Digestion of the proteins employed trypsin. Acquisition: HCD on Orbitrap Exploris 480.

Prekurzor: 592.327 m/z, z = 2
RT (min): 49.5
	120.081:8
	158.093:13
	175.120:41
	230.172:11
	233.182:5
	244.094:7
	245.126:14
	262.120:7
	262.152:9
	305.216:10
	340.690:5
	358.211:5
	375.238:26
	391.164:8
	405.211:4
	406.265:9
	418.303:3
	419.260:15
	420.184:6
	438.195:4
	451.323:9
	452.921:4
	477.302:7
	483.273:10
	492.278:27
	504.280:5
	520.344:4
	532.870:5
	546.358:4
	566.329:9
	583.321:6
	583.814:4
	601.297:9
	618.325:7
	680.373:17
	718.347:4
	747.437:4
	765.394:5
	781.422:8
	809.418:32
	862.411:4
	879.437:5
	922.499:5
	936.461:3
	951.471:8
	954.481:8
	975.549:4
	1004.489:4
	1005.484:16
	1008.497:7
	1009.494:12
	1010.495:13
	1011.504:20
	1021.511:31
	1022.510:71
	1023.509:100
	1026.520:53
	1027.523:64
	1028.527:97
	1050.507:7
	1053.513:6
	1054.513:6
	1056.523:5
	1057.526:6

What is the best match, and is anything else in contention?
- (+304.21)-NFNELSR (prob. 99%)

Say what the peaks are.
175.120 -> y1 | 262.152 -> y2 | 375.238 -> y3 | 504.280 -> y4 | 618.325 -> y5 | 765.394 -> y6 | 419.260 -> b1 | 566.329 -> b2 | 680.373 -> b3 | 809.418 -> b4 | 922.499 -> b5 | 158.093 -> y1-NH3 | 245.126 -> y2-NH3 | 358.211 -> y3-NH3 | 601.297 -> y5-NH3 | 781.422 -> a4 | 583.321 -> parent-H2O++ | 583.814 -> parent-NH3++ | 391.164 -> internal FNE | 120.081 -> imm F | 305.216 -> cleaved tag